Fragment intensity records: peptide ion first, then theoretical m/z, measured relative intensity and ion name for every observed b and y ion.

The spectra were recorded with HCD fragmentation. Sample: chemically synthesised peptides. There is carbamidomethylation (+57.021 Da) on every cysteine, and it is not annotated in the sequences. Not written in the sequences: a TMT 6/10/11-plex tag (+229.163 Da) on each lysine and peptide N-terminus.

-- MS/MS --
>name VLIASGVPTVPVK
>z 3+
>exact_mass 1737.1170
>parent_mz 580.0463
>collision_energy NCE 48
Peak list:
286.702;1200 y3^2+
329.239;5600 b1
376.276;7499 y1
442.323;8398 b2
475.344;3000 y2
555.407;6201 b3
572.397;9999 y3
626.444;3899 b4
671.465;700 y4
713.476;2300 b5
770.497;5000 b6
772.513;400 y5
869.566;1300 y6

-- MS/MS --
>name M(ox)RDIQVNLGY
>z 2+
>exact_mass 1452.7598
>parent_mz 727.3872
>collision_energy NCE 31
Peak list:
182.081;1500 y1
239.103;1600 y2
352.187;900 y3
377.206;300 b1
445.242;1500 b5^2+
466.230;800 y4
494.776;1200 b6^2+
533.307;300 b2
551.797;9999 b7^2+
608.339;3899 b8^2+
636.850;3701 b9^2+
648.334;1300 b3
761.418;400 b4
806.441;400 y7
889.476;800 b5
988.545;1100 b6
1077.569;700 y9
1102.588;1600 b7

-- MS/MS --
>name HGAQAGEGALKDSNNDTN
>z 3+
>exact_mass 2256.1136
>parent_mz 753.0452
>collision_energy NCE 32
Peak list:
133.061;1562 y1
234.108;2187 y2
312.177;4843 b4^2+
347.695;2812 b5^2+
367.229;1719 b1
376.206;2656 b6^2+
440.727;2656 b7^2+
469.238;9999 b8^2+
495.288;2187 b3
504.757;3750 b9^2+
623.346;2031 b4
694.383;2187 b5
739.928;9999 b11^2+
751.405;1406 b6
753.865;2344 y12^2+
797.441;4062 b12^2+
840.957;2656 b13^2+
880.447;2187 b7
897.979;3437 b14^2+
937.469;1406 b8
955.000;1094 b15^2+
1008.506;1250 b9
1012.513;2500 b16^2+
1136.538;1250 y8

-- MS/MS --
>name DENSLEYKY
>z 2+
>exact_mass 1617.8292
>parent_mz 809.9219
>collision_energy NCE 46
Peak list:
345.197;9999 b1
474.240;6000 b2
539.339;3100 y2
588.283;7001 b3
675.315;9301 b4
702.402;1500 y3
788.399;3000 b5
831.445;600 y4
917.441;3401 b6
1080.505;400 b7

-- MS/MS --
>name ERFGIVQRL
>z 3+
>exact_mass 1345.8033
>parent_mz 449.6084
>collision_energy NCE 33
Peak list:
132.102;1100 y1
258.161;4899 b2^2+
288.203;600 y2
331.695;600 b3^2+
359.213;1200 b1
360.206;1200 b4^2+
416.262;5097 y3
416.756;3601 y7^2+
466.282;5600 b6^2+
494.806;1400 y8^2+
515.330;9999 y4
530.311;5898 b7^2+
628.414;1400 y5
685.436;2900 y6
832.504;1999 y7
931.556;300 b6

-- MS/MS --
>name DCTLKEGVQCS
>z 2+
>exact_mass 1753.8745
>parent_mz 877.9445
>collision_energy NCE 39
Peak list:
106.050;200 y1
266.081;1800 y2
345.197;9999 b1
394.139;400 y3
505.228;3000 b2
538.812;2199 b5^2+
603.334;3501 b6^2+
606.275;4799 b3
631.844;4799 b7^2+
681.379;1800 b8^2+
719.360;3100 b4
745.408;1899 b9^2+
825.423;300 b10^2+
1036.529;700 y7
1076.617;400 b5
1149.614;300 y8
1205.660;1000 b6
1262.682;600 b7
1410.692;300 y10

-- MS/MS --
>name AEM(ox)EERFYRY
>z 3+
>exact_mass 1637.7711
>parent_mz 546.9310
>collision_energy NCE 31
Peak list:
182.081;500 y1
301.207;400 b1
324.661;200 y4^2+
338.182;500 y2
402.711;1600 y5^2+
430.250;2400 b2
467.233;9999 y6^2+
496.239;500 b6^2+
501.246;800 y3
531.754;400 y7^2+
569.774;500 b7^2+
577.285;900 b3
648.314;2300 y4
651.305;800 b8^2+
706.328;2300 b4
835.370;400 b5

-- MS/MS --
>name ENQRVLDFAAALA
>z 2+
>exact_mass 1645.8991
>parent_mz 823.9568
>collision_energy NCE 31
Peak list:
203.139;900 y2
274.176;100 y3
359.213;300 b1
473.256;200 b2
485.288;200 b6^2+
542.801;4799 b7^2+
616.335;700 b8^2+
651.854;1899 b9^2+
687.372;5097 b10^2+
722.891;9999 b11^2+
757.415;100 b4
779.433;4199 b12^2+
969.568;100 b6
1084.595;300 b7
1302.700;100 b9
1373.737;200 b10
1444.775;200 b11

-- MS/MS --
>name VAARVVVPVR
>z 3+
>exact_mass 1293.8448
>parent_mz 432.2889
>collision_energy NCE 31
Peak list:
175.119;8197 y1
186.124;400 y3^2+
235.658;200 y4^2+
274.187;100 y2
314.211;5000 b4^2+
329.239;600 b1
363.745;500 b5^2+
371.240;4099 y3
400.276;1200 b2
412.777;300 y7^2+
413.279;1899 b6^2+
448.295;200 y8^2+
462.813;9799 b7^2+
470.309;2800 y4
471.313;1899 b3
483.814;1300 y9^2+
511.340;4499 b8^2+
560.874;6699 b9^2+
569.377;9999 y5
668.445;3000 y6
825.551;100 b6
924.619;400 b7
966.621;100 y9

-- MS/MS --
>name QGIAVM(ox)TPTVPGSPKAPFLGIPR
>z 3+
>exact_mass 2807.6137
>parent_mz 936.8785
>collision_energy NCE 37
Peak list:
120.081;300 immonium F
175.119;900 y1
272.172;1200 y2
358.229;2199 b1
415.250;1700 b2
442.277;600 y4
528.334;3300 b3
555.361;400 y5
599.371;5698 b4
662.919;3100 y10^2+
698.440;5497 b5
706.435;800 y11^2+
783.472;9999 y13^2+
799.482;1800 y7
833.006;1100 y14^2+
845.475;1500 b6
870.520;1000 y8
883.530;700 y15^2+
932.056;2600 y16^2+
946.523;1700 b7
982.580;300 y17^2+
1144.623;600 b9
1197.693;200 y21^2+
1243.692;400 b10
1324.830;1700 y10
1468.884;900 y12
1565.937;6899 y13
1665.005;400 y14
1863.105;400 y16